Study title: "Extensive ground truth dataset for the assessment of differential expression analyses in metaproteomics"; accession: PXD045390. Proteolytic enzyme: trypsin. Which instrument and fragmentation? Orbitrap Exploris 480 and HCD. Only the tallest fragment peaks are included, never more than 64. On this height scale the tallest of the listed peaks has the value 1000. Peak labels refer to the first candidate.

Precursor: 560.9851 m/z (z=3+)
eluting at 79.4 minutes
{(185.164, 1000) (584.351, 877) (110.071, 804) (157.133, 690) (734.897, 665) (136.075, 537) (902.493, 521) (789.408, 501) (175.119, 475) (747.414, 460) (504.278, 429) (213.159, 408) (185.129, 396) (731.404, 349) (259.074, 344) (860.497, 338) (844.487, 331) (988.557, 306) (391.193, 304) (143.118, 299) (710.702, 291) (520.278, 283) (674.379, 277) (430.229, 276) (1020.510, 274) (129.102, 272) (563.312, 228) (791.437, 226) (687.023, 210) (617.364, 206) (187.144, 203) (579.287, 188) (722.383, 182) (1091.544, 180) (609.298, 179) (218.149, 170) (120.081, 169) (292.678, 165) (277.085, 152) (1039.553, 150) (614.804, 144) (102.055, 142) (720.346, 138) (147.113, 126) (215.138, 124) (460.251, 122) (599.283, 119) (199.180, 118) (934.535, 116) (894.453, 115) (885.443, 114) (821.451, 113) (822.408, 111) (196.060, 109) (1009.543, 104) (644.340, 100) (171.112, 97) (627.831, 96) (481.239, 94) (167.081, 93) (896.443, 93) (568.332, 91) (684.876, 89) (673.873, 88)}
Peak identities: [(102.06, "Imm-E"), (110.07, "Imm-H"), (136.08, "Imm-Y"), (157.13, "int(AL-28)"), (175.12, "y1"), (185.13, "int(AL)"), (185.16, "a2"), (187.14, "int(LT-28)"), (213.16, "b2"), (215.14, "int(LT)"), (292.68, "y5^2"), (481.24, "int(TIEH)"), (563.31, "y9^2"), (584.35, "y5"), (627.83, "y10^2"), (734.90, "y12^2"), (747.41, "y6"), (791.44, "y13^2"), (821.45, "b7"), (860.50, "y7"), (934.54, "b8"), (988.56, "y8")]
Peptide call: VLTIEHQIYPQALR
How sure: confident, 99%
Modifications: none; Chemical formula: C77H125N21O21; Share of listed intensity explained: 50%; Observed mass: 1679.933 Da; Order taken from the database: T3-I4, P10-L13